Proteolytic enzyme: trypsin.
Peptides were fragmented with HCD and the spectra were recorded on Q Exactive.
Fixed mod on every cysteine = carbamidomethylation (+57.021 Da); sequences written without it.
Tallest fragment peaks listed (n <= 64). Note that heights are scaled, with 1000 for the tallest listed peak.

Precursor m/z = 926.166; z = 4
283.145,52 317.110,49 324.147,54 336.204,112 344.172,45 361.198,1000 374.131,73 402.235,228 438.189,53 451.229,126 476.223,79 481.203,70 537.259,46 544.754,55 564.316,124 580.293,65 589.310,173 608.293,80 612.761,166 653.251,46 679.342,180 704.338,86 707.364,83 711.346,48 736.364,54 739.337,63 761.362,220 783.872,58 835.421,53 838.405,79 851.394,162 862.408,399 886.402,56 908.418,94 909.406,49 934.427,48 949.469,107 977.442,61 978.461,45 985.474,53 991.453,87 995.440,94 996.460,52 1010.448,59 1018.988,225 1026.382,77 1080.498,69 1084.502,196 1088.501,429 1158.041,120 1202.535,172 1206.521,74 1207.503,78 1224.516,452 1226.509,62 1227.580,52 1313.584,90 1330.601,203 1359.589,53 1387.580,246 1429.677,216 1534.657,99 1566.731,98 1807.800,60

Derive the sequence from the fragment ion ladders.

Precursor (4+) at m/z 926.166: neutral mass 3700.635 Da.

The y series is read from the C-terminus and starts from water plus a proton (19.018):
y2 361.198: +342.180 = a gap (could be R + W, in either order)
y3 476.223: +115.025 = D
y4 589.310: +113.087 = L/I
y5 704.338: +115.028 = D
y6 761.362: +57.024 = G
y7 862.408: +101.046 = T
y8 991.453: +129.045 = E
y9 1088.501: +97.048 = P
y10 1202.535: +114.034 = N
y11 1330.601: +128.066 = Q
y12 1429.677: +99.076 = V
y13 1566.731: +137.054 = H
Mass difference, last y ion to MH+: 2134.91 = an unassigned stretch

Beginning at a proton (1.007), read the b ions from the N-terminus:
b(n) 336.204: +335.197 = an unassigned stretch
b(n) 451.229: +115.025 = D
b(n) 564.316: +113.087 = L/I
b(n) 679.342: +115.026 = D
b(n) 736.364: +57.022 = G
b(n) 851.394: +115.030 = D
b(n) 908.418: +57.024 = G
b(n) 995.440: +87.022 = S
b(n) 1224.516: +229.076 = a gap (could be D + N, in either order)
b(n) 1387.580: +163.064 = Y
b(n) 1534.657: +147.077 = F

Given the precursor mass, the b ion at 1534.657 and the y ion at 1566.731 break bonds that are 601.26 apart: an unassigned stretch

Sequence with mass gaps: <335.197>DLDGDGS<229.076>YF<601.26>HVQNPETGDLD<342.180>. L = Leu or Ile.

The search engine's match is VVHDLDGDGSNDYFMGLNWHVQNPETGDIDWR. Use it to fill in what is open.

335.197 = VVH (calculated 335.196)
229.076 = ND (calculated 229.070)
601.26 = MGLNW (calculated 601.268)
342.180 = WR (calculated 342.180)
The peptide's calculated mass is 3700.628 Da.

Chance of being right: 99%
Interpreted peaks:
361.198 y2
476.223 y3
589.310 y4
704.338 y5
761.362 y6
862.408 y7
991.453 y8
1088.501 y9
544.754 y9++
1202.535 y10
1330.601 y11
1429.677 y12
1566.731 y13
783.872 y13++
1018.988 y17++
1084.502 y18++
1158.041 y19++
336.204 b3
451.229 b4
564.316 b5
679.342 b6
736.364 b7
851.394 b8
908.418 b9
995.440 b10
1224.516 b12
612.761 b12++
1387.580 b13
1534.657 b14
344.172 y2-NH3
1313.584 y11-NH3
977.442 b10-H2O
1206.521 b12-H2O
1207.503 b12-NH3
909.406 b17-H2O++
1359.589 a13
317.110 internal-SND
324.147 internal-WH
374.131 internal-DGSN
438.189 internal-NWH
481.203 internal-HDLD
537.259 internal-NWHV